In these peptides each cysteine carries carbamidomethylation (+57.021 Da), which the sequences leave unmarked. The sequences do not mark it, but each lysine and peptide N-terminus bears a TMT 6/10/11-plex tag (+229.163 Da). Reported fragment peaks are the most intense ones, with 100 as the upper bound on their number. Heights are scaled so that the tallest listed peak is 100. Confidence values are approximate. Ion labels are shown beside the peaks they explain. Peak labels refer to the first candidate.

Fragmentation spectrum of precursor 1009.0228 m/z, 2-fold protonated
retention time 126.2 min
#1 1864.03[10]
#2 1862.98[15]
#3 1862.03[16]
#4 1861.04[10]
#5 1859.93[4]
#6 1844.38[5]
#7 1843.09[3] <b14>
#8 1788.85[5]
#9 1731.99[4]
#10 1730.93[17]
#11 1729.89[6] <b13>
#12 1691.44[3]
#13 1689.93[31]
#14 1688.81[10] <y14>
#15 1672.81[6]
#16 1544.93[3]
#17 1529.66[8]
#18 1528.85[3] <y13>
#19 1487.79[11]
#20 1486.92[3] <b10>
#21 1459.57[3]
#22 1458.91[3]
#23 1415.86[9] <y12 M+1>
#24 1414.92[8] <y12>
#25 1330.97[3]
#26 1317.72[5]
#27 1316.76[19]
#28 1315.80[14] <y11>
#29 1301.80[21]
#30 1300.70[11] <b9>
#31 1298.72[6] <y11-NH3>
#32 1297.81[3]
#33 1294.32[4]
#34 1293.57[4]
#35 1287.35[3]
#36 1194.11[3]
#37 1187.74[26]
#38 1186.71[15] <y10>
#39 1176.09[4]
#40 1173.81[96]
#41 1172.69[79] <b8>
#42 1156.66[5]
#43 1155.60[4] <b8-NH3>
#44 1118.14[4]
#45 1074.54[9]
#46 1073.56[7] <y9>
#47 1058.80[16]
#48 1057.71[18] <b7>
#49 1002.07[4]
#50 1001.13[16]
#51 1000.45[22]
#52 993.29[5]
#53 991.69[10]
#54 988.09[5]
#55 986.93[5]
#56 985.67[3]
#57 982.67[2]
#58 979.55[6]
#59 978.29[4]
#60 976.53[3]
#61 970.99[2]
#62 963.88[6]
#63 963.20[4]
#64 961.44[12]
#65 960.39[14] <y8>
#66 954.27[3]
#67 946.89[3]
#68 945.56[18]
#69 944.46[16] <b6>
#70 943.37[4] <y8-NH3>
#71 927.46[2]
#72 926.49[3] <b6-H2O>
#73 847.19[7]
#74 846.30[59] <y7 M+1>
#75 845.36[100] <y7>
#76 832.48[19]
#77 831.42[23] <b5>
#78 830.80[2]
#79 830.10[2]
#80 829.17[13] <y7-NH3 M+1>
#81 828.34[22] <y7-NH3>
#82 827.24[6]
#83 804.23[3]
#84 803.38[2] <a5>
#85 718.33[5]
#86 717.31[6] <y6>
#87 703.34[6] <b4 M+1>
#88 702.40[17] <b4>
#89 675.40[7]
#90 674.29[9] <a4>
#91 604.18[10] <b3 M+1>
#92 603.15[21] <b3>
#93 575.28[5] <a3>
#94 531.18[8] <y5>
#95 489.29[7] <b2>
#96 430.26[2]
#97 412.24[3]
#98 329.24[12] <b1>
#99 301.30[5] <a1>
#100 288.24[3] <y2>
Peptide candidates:
1. VCNVELLDQWGGEIR (prob. 0.99)
Modifications: only the fixed ones
Molecular formula: C85[13C]4H142N23[15N]O27S
Mass error: +0.4 ppm
Explained intensity: 50%
Bond coverage: 12 of 14
Protein: Replication protein A subunit (PAPYR_1678, A0ABQ8UX76)

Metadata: The sample derives from Paratrimastix pyriformis. Conditions of this sample: material: cells; tmt channels: differential centrifugation subcellular fractions (LOPIT). Digestion: trypsin. Instrument used: Orbitrap Fusion. Fragmentation used: CID. Fragment masses are of low resolution, good to about 0.5 m/z.